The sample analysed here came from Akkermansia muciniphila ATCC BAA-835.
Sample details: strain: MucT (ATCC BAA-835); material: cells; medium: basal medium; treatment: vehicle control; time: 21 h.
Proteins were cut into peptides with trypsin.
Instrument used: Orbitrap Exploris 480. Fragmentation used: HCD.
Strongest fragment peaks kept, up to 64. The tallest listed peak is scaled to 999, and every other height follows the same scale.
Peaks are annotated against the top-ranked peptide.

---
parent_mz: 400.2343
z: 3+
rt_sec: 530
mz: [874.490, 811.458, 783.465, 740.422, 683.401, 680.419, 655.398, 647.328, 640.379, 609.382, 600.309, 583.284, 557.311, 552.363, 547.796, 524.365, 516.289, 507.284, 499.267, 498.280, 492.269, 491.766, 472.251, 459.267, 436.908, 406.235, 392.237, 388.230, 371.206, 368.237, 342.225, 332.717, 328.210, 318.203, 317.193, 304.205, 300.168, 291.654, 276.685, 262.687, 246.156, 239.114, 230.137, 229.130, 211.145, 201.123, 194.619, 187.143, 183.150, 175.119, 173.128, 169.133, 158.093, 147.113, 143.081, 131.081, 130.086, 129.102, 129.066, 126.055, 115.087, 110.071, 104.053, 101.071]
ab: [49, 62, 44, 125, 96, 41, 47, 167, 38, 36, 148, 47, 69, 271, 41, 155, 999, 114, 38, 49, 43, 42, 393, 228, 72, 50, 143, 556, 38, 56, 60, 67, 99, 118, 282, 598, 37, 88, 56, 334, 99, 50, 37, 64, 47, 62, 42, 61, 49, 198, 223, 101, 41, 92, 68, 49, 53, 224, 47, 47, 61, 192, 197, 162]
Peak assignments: 101.071: GA-CO internal; 104.053: imm(M); 115.087: AA-CO internal; 129.066: GA internal; 143.081: AA internal; 158.093: y1-NH3; 175.119: y1; 183.150: PL-CO internal; 194.619: y4++; 211.145: PL internal; 229.130: y2-NH3; 230.137: y5++; 246.156: y2; 276.685: b5++; 300.168: y3-NH3; 317.193: y3; 342.225: b3; 371.206: y4-NH3; 388.230: y4; 406.235: b8++; 459.267: y5; 499.267: y6-NH3; 507.284: y10++; 516.289: y6; 524.365: a5; 552.363: b5; 647.328: y7; 683.401: b6; 740.422: b7; 783.465: a8; 811.458: b8
Assignment: GKRPLMGAAAAR, 0.99
Elemental formula: C50H91N19O13S | Mass error: +3.9 ppm | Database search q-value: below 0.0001 | Protein: UDP-N-acetylmuramoyl-L-alanyl-D-glutamate--2,6-diaminopimelate ligase (murE, B2UPL3) | Residues whose order the peaks leave open: G1-K2, P4-L5